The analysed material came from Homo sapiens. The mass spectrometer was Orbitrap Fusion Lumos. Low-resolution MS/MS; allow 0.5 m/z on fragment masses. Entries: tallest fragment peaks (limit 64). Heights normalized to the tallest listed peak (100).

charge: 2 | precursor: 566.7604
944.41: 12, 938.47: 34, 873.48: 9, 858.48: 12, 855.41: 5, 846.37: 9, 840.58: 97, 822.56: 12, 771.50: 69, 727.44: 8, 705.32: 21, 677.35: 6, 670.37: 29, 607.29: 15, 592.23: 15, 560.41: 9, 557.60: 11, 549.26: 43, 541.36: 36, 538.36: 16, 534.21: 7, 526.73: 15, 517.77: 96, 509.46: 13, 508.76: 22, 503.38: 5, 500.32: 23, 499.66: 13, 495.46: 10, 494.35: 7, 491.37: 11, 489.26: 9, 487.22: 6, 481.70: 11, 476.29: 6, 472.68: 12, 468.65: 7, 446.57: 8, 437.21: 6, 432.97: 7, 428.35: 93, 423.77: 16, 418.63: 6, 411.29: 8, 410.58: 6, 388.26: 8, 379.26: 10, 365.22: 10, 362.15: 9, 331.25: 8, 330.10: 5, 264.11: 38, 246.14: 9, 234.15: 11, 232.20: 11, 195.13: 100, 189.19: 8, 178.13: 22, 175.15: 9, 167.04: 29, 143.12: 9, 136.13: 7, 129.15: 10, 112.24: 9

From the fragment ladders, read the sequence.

The precursor sits at m/z 566.7604 with charge 2+, so the neutral mass is 1131.506 Da.

y-ion ladder, read starting at the C-terminus, from H2O plus a proton (19.018):
y1 175.15: +156.13 = R
y2 232.20: +57.05 = G
y3 331.25: +99.05 = V
y4 428.35: +97.10 = P
y5 541.36: +113.01 = L/I
y6 670.37: +129.01 = E
y7 771.50: +101.13 = T
y 938.47: +166.97 = a gap, left open
Last y ion to whole peptide (MH+): 194.04 = tentatively G + H, or P + P, order unknown

b ladder, starting at 1.007 for a proton, read from the N-terminus:
b2 195.13: +194.12 = tentatively G + H, or P + P, order unknown
b 362.15: +167.02 = a gap, left open
b 592.23: +230.08 = tentatively D + D, or E + T, or M + V, order unknown
b 705.32: +113.09 = L/I

From these steps alone: [194.12 Da][167.02 Da]TELPVGR. L = Leu or Ile.

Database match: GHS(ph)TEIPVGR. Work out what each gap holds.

GH weighs 194.080, for the gap of 194.12.
S(ph) weighs 166.998, for the gap of 167.02.
The peptide's calculated mass is 1131.507 Da.

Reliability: 98%
Fragment annotation: [(175.15, "y1"), (232.20, "y2"), (331.25, "y3"), (428.35, "y4"), (541.36, "y5"), (670.37, "y6"), (771.50, "y7"), (938.47, "y8"), (538.36, "y9++"), (195.13, "b2"), (362.15, "b3"), (592.23, "b5"), (705.32, "b6"), (411.29, "y4-NH3"), (840.58, "y8-H3PO4"), (489.26, "y9-H3PO4++"), (264.11, "b3-H3PO4"), (365.22, "b4-H3PO4"), (494.35, "b5-H3PO4"), (607.29, "b6-H3PO4"), (167.04, "a2"), (677.35, "a6"), (873.48, "a8"), (517.77, "precursor-H3PO4++")]